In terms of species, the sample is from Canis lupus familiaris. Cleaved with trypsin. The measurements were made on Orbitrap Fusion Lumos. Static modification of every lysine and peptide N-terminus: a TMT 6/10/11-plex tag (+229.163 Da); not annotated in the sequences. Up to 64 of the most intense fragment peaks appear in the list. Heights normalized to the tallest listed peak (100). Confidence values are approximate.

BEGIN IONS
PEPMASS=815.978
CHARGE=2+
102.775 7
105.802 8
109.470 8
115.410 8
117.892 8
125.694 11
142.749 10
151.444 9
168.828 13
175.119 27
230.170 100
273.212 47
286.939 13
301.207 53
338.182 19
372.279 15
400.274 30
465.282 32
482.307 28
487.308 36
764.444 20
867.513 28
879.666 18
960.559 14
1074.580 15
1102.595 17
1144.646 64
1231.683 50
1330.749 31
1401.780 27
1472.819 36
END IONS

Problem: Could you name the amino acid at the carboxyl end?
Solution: The residue is arginine (R).

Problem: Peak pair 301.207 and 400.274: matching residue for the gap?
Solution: The residue mass of valine (V) is 99.068, which matches the gap of 99.067.

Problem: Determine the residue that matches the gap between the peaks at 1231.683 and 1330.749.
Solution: A residue mass of 99.068, that of valine (V), matches the observed gap of 99.066.

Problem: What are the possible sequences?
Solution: AVSPSPVPNAPPIR
ID confidence: very high, 99%
Alternative assignments: none in contention

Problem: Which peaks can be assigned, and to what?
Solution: 175.119 (y1+), 230.170 (cleaved tag), 273.212 (a1+), 301.207 (b1+), 372.279 (a2+), 400.274 (b2+), 465.282 (y4-NH3+), 482.307 (y4+), 487.308 (b3+), 764.444 (y7+), 867.513 (b7+), 960.559 (y9+), 1144.646 (y11+), 1231.683 (y12+), 1330.749 (y13+)

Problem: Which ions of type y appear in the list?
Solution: y1, y4, y7, y9, y11, y12 and y13.

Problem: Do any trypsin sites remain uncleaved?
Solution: Missed sites: 0.